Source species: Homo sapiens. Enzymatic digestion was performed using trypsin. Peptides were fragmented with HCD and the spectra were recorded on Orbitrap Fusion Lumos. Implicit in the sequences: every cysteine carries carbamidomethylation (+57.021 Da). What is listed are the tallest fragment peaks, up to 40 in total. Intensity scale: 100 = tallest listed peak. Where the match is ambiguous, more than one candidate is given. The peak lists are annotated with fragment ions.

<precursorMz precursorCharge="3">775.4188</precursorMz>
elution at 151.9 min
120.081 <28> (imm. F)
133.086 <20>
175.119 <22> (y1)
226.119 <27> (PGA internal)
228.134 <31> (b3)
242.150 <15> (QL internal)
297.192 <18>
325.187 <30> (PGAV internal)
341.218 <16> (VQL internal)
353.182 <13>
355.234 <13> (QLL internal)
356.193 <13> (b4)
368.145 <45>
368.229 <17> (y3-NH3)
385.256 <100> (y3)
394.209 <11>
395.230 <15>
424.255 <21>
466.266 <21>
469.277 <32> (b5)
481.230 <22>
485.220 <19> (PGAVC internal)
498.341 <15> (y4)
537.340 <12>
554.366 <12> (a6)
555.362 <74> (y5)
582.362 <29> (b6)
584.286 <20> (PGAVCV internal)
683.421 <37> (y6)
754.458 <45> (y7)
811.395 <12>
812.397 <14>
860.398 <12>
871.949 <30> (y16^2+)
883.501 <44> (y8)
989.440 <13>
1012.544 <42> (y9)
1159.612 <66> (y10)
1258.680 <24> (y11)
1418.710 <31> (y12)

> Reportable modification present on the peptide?
Negative.

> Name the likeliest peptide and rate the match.
GAVQLLPGAVCVFEEAQGLPLR 0.99

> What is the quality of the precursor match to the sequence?
The calculated m/z is 775.4192, so the error is -0.5 ppm.

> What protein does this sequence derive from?
Amine oxidase [copper-containing] 2 (AOC2, O75106), residues 414 to 435.

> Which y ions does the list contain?
y1, y3, y4, y5, y6, y7, y8, y9, y10, y11, y12 and y16.